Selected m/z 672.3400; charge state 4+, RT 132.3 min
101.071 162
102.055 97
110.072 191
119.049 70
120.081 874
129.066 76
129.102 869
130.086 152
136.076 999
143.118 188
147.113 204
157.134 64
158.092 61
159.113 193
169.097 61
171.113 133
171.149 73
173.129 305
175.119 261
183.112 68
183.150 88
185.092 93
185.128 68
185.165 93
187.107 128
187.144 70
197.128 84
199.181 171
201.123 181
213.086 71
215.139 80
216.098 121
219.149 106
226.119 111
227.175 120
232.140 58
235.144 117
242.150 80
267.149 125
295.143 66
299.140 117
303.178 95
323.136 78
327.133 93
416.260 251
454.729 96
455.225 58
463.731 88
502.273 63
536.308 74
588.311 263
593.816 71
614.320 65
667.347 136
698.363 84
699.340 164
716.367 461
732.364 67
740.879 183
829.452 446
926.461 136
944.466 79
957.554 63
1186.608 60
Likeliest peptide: KIQDEQTTYVFFDNKIQGDLAGR - 99%
PTMs: none
Monoisotopic mass: 2685.3398 Da
Matched intensity: 55%
Bonds covered: 13 of 22
Protein match: Junctional adhesion molecule C (JAM3, Q9BX67)
Residues: 69-91
Fragment matches:
101.071	immonium Q
102.055	immonium E
120.081	immonium F
129.066	int(AG)
136.076	immonium Y
157.134	int(LA-CO)
158.092	y1-NH3
175.119	y1
185.128	int(LA)
232.140	y2
242.150	int(IQ)
267.149	int(FF-CO)
295.143	int(FF)
303.178	y3
416.260	y4
463.731	b8-H2O^2
588.311	y6
593.816	y11^2
614.320	b5
667.347	y12^2
698.363	y7-H2O
699.340	y7-NH3
716.367	y7
732.364	y13-NH3^2
740.879	y13^2
829.452	y8
926.461	b8-H2O
944.466	b8
957.554	y9
1186.608	y11

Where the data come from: The sample under study is from Homo sapiens. Enzyme used for proteolysis: trypsin. Fragmentation used: HCD.